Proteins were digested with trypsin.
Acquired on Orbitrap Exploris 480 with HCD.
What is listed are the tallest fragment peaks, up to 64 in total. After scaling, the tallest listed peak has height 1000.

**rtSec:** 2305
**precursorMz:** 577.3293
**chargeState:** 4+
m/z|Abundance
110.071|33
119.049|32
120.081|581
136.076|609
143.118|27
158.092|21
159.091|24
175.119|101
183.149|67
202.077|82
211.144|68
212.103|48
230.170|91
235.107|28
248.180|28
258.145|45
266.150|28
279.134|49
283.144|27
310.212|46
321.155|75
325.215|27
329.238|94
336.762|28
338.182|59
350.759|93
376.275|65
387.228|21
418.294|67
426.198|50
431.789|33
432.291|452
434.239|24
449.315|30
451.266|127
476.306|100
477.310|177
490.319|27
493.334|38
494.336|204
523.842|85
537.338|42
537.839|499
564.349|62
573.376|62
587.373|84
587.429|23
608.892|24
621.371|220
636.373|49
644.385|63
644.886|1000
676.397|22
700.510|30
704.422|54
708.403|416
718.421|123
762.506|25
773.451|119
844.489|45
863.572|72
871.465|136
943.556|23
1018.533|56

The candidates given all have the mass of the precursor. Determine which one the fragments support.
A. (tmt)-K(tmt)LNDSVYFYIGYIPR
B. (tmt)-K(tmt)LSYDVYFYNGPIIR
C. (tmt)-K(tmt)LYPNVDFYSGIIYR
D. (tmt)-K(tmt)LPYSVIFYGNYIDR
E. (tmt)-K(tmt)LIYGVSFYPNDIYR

Choice C, (tmt)-K(tmt)LYPNVDFYSGIIYR. Count the b and y ions that match: 5 for A, 4 for B, 17 for C, 4 for D and 6 for E.

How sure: 99%
Ion assignments: 120.081 is immonium F; 136.076 is immonium Y; 158.092 is y1-NH3; 175.119 is y1; 212.103 is internal PN; 230.170 is tag ion; 258.145 is internal SGI; 321.155 is y2-NH3; 338.182 is y2; 350.759 is b2++; 426.198 is internal PNVD; 432.291 is b3++; 434.239 is y3-NH3; 451.266 is y3; 537.839 is b5++; 564.349 is y4; 587.373 is b6++; 587.429 is b1; 621.371 is y5; 636.373 is b7-NH3++; 644.886 is b7++; 700.510 is b2; 708.403 is y6; 718.421 is b8++; 863.572 is b3; 871.465 is y7; 1018.533 is y8